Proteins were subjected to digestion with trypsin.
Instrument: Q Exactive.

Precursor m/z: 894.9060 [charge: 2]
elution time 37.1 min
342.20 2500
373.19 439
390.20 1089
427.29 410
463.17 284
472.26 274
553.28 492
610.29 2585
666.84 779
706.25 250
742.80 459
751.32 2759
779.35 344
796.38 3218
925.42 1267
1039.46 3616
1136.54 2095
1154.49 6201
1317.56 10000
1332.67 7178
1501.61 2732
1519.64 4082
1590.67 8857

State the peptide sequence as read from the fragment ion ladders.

A neutral mass of 1787.797 Da follows from the precursor at m/z 894.9060 with charge 2+.

Take water plus a proton (19.018) as the start and read the y series from the C-terminus:
y(n) 553.28: +534.26 = an unassigned stretch
y(n) 610.29: +57.01 = G
y(n) 796.38: +186.09 = W
y(n) 925.42: +129.04 = E
y(n) 1039.46: +114.04 = N
y(n) 1154.49: +115.03 = D
y(n) 1317.56: +163.07 = Y
y(n) 1519.64: +202.08 = a gap that may be A + M, or C + V, or T + T (this step gives no order)
y(n) 1590.67: +71.03 = A
Gap between the last y ion and the whole peptide (MH+): 198.13 = a mass that would fit V + V

These singly charged ions give only part of the sequence: <198.13>A<202.08>YDNEWG<534.26>.

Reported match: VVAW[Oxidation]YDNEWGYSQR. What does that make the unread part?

VV accounts for the 198.13 gap (calc. 198.137).
W[Oxidation] accounts for the 202.08 gap (calc. 202.074).
YSQR accounts for the 534.26 gap (calc. 534.255).
Calculated mass 1787.790 Da; observed 1787.797 Da.

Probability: 0.90
Labelled peaks:
373.19,y3-NH3
472.26,b4
553.28,y4
610.29,y5
751.32,y11-H2O++
779.35,y6-NH3
796.38,y6
925.42,y7
1039.46,y8
1154.49,y9
1317.56,y10
1501.61,y11-H2O
1519.64,y11
1590.67,y12